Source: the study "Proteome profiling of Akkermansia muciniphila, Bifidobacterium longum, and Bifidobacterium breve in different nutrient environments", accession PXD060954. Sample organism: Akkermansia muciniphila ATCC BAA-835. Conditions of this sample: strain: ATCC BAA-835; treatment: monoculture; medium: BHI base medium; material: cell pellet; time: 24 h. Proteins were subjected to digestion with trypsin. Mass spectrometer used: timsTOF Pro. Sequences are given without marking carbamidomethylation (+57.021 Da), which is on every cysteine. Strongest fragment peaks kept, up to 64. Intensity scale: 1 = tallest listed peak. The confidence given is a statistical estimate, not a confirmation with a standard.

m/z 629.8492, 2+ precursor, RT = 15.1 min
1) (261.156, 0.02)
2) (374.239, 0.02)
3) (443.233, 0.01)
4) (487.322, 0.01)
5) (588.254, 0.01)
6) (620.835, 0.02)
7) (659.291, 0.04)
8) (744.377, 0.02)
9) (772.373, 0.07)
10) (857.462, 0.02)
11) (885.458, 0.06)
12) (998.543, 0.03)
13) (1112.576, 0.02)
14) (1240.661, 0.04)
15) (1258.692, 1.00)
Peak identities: 261.156 = y2, 374.239 = y3, 487.322 = y4, 588.254 = b5, 659.291 = b6, 772.373 = b7, 885.458 = b8, 443.233 = b8²⁺, 998.543 = b9, 1112.576 = b10, 744.377 = a7, 857.462 = a8, 1258.692 = p
Potential peptides:
#1 RGDMQALLLNK (secure, 99%)
Bond coverage: 6 of 10; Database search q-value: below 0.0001; Protein's organism: Akkermansia muciniphila; Neutral mass: 1257.684 Da; Order taken from the database: R1-Q5